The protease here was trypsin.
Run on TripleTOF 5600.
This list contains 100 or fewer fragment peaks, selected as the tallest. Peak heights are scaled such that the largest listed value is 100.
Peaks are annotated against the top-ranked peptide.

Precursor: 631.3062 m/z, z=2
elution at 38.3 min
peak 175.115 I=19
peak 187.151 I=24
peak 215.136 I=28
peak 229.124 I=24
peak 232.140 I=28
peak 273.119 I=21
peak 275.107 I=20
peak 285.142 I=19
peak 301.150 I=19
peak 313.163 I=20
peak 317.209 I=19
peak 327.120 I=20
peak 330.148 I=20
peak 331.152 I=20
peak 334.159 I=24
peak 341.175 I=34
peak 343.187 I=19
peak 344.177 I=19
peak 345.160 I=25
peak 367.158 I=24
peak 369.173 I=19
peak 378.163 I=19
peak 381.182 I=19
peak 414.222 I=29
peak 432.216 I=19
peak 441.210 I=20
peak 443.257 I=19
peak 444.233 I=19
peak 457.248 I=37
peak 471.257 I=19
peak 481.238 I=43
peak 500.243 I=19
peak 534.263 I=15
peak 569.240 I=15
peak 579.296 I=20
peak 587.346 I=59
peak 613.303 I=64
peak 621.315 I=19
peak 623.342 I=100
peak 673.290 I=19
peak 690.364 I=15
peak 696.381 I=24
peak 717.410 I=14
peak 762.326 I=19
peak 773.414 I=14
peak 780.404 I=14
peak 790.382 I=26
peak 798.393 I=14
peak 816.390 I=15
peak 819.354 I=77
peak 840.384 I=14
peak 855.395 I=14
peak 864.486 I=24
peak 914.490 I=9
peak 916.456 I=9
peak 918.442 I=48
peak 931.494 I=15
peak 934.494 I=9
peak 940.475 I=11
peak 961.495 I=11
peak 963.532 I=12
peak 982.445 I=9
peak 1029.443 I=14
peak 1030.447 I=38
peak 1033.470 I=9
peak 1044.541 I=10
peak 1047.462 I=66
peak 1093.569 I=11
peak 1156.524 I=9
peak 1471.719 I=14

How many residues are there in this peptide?
A total of 12 residues.

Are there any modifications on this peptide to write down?
No reportable modification.

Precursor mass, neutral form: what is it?
The value is 1260.598 Da, the product of (m/z − 1.00728) and 2.

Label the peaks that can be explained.
* 175.12 = y1
* 232.14 = y2
* 432.22 = y4
* 762.33 = y7
* 819.35 = y8
* 918.44 = y9
* 1047.46 = y10
* 215.14 = b2
* 344.18 = b3
* 443.26 = b4
* 1029.44 = y10-H2O
* 1030.45 = y10-NH3
* 273.12 = int GNT

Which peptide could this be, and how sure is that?
TIEVGNTDAEGR
Probability correct: 99%

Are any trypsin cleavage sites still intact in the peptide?
No, none.

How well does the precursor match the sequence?
Calculated m/z: 631.3046; error: +2.6 ppm.

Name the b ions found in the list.
b2, b3 and b4.

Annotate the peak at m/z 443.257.
The signal at m/z 443.257 is annotated b4: the first 4 residues (TIEV), charge 1+.